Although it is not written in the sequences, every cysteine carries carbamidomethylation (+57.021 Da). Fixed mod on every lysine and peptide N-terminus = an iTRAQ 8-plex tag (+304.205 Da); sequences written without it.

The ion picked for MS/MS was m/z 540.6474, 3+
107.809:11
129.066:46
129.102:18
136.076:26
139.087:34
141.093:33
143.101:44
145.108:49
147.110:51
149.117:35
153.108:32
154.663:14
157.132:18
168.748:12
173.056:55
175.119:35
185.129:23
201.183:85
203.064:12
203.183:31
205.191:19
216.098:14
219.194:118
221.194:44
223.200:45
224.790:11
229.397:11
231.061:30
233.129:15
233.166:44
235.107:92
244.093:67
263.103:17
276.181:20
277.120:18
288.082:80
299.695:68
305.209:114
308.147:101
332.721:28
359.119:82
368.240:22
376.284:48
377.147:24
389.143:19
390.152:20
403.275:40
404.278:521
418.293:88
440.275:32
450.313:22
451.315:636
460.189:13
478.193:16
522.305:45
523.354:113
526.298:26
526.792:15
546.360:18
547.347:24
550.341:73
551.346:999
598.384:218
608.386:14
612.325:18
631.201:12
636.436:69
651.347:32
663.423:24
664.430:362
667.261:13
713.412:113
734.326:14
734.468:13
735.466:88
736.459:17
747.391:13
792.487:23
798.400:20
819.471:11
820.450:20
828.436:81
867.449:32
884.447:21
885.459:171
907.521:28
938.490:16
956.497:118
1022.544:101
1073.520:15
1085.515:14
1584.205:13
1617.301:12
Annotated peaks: 451.315 [y1 +K], 598.384 [y2 +F], 299.695 [y2²⁺], 713.412 [y3 +D], 828.436 [y4 +D], 885.459 [y5 +G], 956.497 [y6 +A], 404.278 [b1 +V], 551.346 [b2 +F], 664.430 [b3 +I], 735.466 [b4 +A], 792.487 [b5 +G], 907.521 [b6 +D], 1022.544 [b7 +D], 867.449 [y5-H2O], 938.490 [y6-H2O], 376.284 [a1], 523.354 [a2], 636.436 [a3], 129.066 [internal AG], 157.132 [internal IA-CO], 173.056 [internal GD], 185.129 [internal IA], 203.064 [internal DD-CO], 231.061 [internal DD], 235.107 [internal DF-CO], 244.093 [internal AGD], 263.103 [internal DF], 288.082 [internal GDD], 359.119 [internal AGDD], 305.209 [cleaved tag]
First choice: VFIAGDDFK
Match probability: 99%
Other contenders: n/a
PTMs: only the fixed ones
Calculated mass: 1618.9180 Da
Error: +1.5 ppm
Share of listed intensity explained: 71%
Bonds covered: 8 of 8
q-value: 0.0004
Organism: Phaeodactylum tricornutum
Precursor neutral mass: 1618.920 Da

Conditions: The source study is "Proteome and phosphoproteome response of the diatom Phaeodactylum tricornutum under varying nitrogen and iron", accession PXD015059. Source organism: Phaeodactylum tricornutum. Conditions of this sample: material: cells. Protein digestion was performed with trypsin. For these measurements the instrument was LTQ Orbitrap Velos.